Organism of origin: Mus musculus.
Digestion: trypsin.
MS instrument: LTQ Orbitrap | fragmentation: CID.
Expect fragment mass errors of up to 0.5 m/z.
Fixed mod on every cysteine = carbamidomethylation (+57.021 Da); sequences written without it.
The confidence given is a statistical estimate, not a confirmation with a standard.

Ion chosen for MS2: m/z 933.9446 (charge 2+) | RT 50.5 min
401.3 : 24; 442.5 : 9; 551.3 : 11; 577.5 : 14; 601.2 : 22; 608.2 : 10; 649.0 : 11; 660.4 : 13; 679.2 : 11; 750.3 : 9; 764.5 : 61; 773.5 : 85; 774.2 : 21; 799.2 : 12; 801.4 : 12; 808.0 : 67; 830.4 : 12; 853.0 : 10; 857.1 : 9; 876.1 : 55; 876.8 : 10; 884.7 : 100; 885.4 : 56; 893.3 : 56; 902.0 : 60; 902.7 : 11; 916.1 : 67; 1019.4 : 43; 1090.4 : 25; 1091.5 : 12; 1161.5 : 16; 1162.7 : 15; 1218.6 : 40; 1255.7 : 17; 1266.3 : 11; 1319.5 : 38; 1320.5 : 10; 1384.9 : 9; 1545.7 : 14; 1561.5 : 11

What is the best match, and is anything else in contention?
{"GPS(ph)PETGAAAM(ox)AESIIIR": "confident, 99%"}

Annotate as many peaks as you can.
y3 +IIR 401.3, y5 +SI 601.2, y7 +AE 801.4, y9 +AM(ox) 1019.4, y10 +A 1090.4, y11 +A 1161.5, y12 +G 1218.6, y13 +T 1319.5, y13++ 660.4, y15 +PE 1545.7, y15++ 773.5, y16++ +S(ph) 857.1, b6 649.0, b13 1266.3, y15-H2O++ 764.5, y16-H3PO4++ 808.0, b7-H3PO4 608.2, b8-H3PO4 679.2, b9-H3PO4 750.3, b16-H2O 1561.5, precursor-H3PO4++ 884.7, y10 isotope 1091.5, y13 isotope 1320.5

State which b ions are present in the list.
b6 and b13.

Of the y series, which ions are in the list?
y3, y5, y7, y9, y10, y11, y12, y13, y15 and y16.